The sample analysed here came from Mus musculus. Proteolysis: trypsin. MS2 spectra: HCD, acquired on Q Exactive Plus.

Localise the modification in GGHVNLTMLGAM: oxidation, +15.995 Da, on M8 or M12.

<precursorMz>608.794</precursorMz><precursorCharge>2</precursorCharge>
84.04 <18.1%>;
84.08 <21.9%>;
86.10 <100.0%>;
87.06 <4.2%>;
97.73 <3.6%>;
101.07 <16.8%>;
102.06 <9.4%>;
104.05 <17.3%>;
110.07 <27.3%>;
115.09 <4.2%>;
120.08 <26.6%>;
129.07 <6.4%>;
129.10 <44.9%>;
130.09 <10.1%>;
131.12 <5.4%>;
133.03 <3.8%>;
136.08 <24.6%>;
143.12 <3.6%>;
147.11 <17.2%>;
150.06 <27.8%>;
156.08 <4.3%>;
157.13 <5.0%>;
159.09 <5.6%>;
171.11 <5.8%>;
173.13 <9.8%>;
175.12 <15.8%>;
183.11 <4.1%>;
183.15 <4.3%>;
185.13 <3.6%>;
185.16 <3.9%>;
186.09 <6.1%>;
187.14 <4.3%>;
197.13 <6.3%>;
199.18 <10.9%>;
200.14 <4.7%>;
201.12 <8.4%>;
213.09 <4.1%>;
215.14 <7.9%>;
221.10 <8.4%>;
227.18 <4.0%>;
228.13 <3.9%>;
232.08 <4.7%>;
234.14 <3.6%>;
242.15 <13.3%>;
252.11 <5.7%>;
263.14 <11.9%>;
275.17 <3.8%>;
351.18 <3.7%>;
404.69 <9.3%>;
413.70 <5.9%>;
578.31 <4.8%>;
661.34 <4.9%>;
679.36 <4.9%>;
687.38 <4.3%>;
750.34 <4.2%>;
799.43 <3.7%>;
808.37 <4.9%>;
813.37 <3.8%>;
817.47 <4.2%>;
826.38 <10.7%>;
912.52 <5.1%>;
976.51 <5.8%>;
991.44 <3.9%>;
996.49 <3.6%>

M8, not M12, is consistent with y1 at 150.06, y2 at 221.10 and b8 at 826.38. The answer is M8, corresponding to GGHVNLTM(ox)LGAM.

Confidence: 0.99
Peak identities: L/I immonium (86.10), y1 (150.06), H immonium (110.07), M immonium (104.05), internal LGA (242.15), b8 (826.38), b8-H2O²⁺ (404.69), y2 (221.10), b8²⁺ (413.70), b3 (252.11), b8-H2O (808.37), b7-H2O (661.34), b7 (679.36), b6 (578.31), a2 (87.06), b4 (351.18), b10 (996.49)